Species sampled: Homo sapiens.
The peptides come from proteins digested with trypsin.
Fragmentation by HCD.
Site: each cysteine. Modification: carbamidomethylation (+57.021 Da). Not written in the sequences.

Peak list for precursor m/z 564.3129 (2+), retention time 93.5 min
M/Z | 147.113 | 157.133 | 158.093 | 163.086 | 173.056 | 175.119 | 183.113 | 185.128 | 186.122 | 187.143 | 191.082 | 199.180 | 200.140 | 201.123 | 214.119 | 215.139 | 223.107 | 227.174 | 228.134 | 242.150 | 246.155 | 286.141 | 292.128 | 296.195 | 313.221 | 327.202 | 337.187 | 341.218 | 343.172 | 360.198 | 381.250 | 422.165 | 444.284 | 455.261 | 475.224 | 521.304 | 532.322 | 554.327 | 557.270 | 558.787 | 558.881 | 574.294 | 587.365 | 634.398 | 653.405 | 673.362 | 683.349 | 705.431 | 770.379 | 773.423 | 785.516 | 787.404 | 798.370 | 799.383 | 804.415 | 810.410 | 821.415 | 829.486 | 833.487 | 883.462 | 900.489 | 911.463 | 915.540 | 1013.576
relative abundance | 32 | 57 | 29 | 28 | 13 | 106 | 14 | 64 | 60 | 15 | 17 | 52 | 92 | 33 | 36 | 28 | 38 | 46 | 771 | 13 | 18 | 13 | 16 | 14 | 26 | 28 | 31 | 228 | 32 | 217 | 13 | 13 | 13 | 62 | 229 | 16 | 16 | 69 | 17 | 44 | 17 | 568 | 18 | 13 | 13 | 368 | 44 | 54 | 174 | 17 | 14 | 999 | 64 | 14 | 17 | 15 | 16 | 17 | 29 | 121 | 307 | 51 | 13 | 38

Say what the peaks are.
175.119 -> y1 +R, 246.155 -> y2 +A, 360.198 -> y3 +N, 475.224 -> y4 +D, 574.294 -> y5 +V, 673.362 -> y6 +V, 337.187 -> y6²⁺, 787.404 -> y7 +N, 900.489 -> y8 +L, 1013.576 -> y9 +L, 228.134 -> b2 +(carb)-AL, 341.218 -> b3 +L, 455.261 -> b4 +N, 554.327 -> b5 +V, 158.093 -> y1-NH3, 343.172 -> y3-NH3, 557.270 -> y5-NH3, 770.379 -> y7-NH3, 883.462 -> y8-NH3, 200.140 -> a2, 313.221 -> a3, 186.122 -> internal NV-CO, 199.180 -> internal LL-CO, 214.119 -> internal NV, 227.174 -> internal LL, 327.202 -> internal LNV

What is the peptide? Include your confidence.
* (carb)-ALLNVVDNAR - confident

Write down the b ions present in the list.
b2, b3, b4 and b5.

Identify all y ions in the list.
y1, y2, y3, y4, y5, y6, y7, y8 and y9.

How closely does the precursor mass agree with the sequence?
The expected m/z is 564.3120, making the error +1.6 ppm.